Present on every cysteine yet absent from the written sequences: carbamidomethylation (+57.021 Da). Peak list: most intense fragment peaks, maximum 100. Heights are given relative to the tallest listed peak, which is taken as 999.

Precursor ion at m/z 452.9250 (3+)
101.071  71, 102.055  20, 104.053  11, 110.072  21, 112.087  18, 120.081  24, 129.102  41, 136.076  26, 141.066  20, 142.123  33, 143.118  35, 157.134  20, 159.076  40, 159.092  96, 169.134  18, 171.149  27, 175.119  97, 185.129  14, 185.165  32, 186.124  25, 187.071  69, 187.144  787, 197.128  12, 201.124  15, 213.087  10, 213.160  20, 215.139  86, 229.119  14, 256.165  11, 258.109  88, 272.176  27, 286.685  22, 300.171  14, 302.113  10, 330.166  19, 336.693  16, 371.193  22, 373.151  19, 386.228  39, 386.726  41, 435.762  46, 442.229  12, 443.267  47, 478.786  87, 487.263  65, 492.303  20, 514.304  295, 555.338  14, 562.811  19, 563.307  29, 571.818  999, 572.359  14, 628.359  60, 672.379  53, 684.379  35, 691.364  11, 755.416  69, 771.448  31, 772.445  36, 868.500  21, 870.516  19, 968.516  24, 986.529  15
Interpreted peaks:
175.119  y1 +R
572.359  y4 +QIR
286.685  y4++
772.445  y6 +AE
386.726  y6++
443.267  y7++ +L
478.786  y8++ +A
514.304  y9++ +A
571.818  y10++ +D
628.359  y11++ +I
215.139  b2 +TI
330.166  b3 +D
555.338  y4-NH3
684.379  y5-NH3
755.416  y6-NH3
868.500  y7-NH3
562.811  y10-H2O++
563.307  y10-NH3++
197.128  b2-H2O
187.144  a2
157.134  AL-CO internal
159.076  DA-CO internal
185.129  AL internal
187.071  DA internal
201.124  ID-CO internal
229.119  ID internal
256.165  AAL internal
258.109  EQ internal
371.193  EQI internal
442.229  LAEQ internal
101.071  imm. Q
102.055  imm. E
112.087  imm. R-NH3
Suggested sequence: TIDAALAEQIRR
How sure: 0.99
Molecular formula: C57H101N19O19
Monoisotopic mass: 1355.7521 Da
Precursor mass error: +0.8 ppm
Share of listed intensity explained: 79%
Backbone bonds with an ion: 8 of 11
Organism: Cupriavidus necator
Residues whose order the peaks leave open: A7-E8, Q9-R11

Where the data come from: Sample: Cupriavidus necator H16. Conditions of this sample: strain: H16 (DSM 428); genome: GCA_000009285.2; material: whole cells; setting: chemostat steady state; medium: minimal medium, ammonium limitation (fructose carbon source); dilution rate: 0.20 per hour. Proteolysis: trypsin. Spectra from Q Exactive HF, fragmentation method HCD.